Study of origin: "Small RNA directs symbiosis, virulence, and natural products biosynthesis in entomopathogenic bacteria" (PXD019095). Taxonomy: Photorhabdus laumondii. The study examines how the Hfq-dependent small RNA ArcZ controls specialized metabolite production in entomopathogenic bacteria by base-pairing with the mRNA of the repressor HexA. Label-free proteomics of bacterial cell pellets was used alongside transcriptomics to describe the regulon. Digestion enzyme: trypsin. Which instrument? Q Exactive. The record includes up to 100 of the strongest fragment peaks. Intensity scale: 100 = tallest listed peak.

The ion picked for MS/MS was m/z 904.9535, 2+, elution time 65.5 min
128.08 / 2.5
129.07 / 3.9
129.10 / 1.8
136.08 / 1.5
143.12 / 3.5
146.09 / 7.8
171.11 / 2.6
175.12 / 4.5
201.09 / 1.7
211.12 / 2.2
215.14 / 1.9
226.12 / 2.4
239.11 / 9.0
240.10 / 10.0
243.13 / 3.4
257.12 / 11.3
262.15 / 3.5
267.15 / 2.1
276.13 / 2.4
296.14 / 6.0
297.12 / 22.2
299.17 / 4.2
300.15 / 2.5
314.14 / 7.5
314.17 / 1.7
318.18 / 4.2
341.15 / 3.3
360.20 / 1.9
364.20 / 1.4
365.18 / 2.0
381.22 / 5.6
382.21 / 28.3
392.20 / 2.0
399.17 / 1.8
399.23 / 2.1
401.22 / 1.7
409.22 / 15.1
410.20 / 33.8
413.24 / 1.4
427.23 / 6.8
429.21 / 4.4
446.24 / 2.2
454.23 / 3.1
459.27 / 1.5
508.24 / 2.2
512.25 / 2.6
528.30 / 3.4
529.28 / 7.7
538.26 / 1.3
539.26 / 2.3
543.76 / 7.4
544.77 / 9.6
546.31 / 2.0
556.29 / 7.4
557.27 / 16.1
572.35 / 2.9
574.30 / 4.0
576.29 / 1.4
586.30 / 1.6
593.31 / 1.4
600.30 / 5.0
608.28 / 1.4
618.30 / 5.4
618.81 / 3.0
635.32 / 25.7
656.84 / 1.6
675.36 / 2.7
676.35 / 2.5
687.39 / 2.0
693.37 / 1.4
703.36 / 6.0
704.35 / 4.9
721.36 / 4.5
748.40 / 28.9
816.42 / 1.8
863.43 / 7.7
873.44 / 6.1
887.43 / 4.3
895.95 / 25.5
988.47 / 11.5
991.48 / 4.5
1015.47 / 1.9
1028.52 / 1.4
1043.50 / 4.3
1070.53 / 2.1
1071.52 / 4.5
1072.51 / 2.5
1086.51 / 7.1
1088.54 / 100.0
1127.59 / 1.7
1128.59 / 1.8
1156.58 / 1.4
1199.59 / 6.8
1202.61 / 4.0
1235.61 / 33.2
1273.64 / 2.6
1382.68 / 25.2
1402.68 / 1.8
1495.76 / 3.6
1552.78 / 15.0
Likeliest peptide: QQGLFFPQDLPEFSR 0.99
Modified residues: none
Monoisotopic mass: 1807.8893 Da
Intensity explained: 72%
Backbone bonds with an ion: 13 of 14
Measured neutral mass: 1807.892 Da
Ions assigned: y9 1088.54; b4-NH3 410.20; y10 1235.61; y6 748.40; y5 635.32; precursor-H2O^2+ 895.95; y11 1382.68; b3-NH3 297.12; b5-NH3 557.27; y3 409.22; y13 1552.78; b2 257.12; b2-NH3 240.10; y9^2+ 544.77; b2-H2O 239.11; y7 863.43; b3 314.14; b5-H2O 556.29; b4 427.23; b6-H2O 703.36; b3-H2O 296.14; b6-H2O iso1 704.35; y1 175.12; y9-NH3 1071.52; y8 991.48; b6 721.36; b9-H2O 1043.50; internal GLF 318.18; internal QGL 299.17; b5 574.30; y12 1495.76; internal GL-CO 143.12; y2 262.15; internal PQD 341.15; internal PQDL 454.23; internal GL 171.11; y9-NH3 iso1 1072.51; internal PQ 226.12; internal QGLF 446.24; y9-H2O 1070.53; a4 399.23; a5 546.31; y3-NH3 392.20; b10-H2O 1156.58; a6 693.37; y4 538.26